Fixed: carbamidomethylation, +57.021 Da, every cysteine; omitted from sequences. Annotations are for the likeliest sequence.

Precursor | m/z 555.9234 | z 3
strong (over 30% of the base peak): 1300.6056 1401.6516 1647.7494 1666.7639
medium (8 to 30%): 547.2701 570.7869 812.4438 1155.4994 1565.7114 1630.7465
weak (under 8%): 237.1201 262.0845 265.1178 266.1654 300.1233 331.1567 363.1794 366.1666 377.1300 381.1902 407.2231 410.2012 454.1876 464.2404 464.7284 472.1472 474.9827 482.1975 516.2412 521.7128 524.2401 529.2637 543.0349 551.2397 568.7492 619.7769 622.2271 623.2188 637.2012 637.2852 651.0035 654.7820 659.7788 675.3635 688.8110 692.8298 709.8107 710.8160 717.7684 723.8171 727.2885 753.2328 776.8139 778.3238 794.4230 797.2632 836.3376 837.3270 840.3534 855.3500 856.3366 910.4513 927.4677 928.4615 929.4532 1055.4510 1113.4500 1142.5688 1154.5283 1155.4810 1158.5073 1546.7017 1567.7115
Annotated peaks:
547.2701	y5
675.3635	y6
927.4677	y8
570.7869	y10^2+
1300.6056	y11
1401.6516	y12
265.1178	b2
366.1666	b3
709.8107	b12^2+
529.2637	y5-H2O
794.4230	y7-H2O
1546.7017	y13-H2O
622.2271	b5-H2O
623.2188	b5-NH3
836.3376	b7-H2O
551.2397	b9-H2O^2+
237.1201	a2
262.0845	internal TC
381.1902	internal DHK
Possible peptides:
* TYTCNVDHKPSN[+0.9840]TK: very likely
Mods: deamidation on N12 | Elemental formula: C69H108N20O26S | Explained intensity: 43% | Bonds covered: 7 of 13 | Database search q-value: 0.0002

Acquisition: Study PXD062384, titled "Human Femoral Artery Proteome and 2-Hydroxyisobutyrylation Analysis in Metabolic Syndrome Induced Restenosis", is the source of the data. Sample species: Homo sapiens. Peptides were generated by digestion with trypsin. Analysis was carried out on timsTOF Pro. Where isotope peaks gave a fragment's charge, it was converted to its singly charged m/z.